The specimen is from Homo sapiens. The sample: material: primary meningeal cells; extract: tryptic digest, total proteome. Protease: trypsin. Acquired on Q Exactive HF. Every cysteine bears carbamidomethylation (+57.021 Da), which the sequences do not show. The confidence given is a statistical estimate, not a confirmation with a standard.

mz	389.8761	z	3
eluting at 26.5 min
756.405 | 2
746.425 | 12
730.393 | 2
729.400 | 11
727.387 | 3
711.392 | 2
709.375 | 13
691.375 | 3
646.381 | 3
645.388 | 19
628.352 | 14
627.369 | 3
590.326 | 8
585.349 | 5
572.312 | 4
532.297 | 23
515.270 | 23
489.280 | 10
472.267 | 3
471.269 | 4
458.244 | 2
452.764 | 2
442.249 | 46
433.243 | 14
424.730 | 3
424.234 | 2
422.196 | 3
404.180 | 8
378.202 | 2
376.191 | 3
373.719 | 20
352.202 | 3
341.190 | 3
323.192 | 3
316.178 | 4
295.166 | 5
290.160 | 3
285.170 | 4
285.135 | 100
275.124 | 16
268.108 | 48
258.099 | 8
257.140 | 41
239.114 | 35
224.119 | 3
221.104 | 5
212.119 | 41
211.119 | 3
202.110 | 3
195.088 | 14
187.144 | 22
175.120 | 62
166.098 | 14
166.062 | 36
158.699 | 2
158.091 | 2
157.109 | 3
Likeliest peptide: FHHTIGGSRR
Estimated confidence: confident, 99%
Other possibilities: none close
Mods: none | Molecular formula: C50H78N20O13 | Calculated monoisotopic mass: 1166.6057 Da | Error: +0.6 ppm | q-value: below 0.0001 | Protein: Large ribosomal subunit protein eL15 (RPL15, P61313) | Residues: 180-189 | Species: Homo sapiens | Observed mass: 1166.606 Da
Explained peaks: {"y1-H2O": 157.109, "y1-NH3": 158.091, "y1": 175.120, "int. HT-CO": 211.119, "int. HT-H2O": 221.104, "int. HT": 239.114, "a2": 257.140, "int. HH": 275.124, "b2": 285.135, "y8 3+": 295.166, "y6 2+": 323.192, "y7 2+": 373.719, "b3-H2O": 404.180, "b3": 422.196, "y8-H2O 2+": 433.243, "y8 2+": 442.249, "y4-NH3": 458.244, "y5-NH3": 515.270, "y5": 532.297, "y6-H2O": 627.369, "y6-NH3": 628.352, "y6": 645.388, "y7-NH3": 729.400, "y7": 746.425}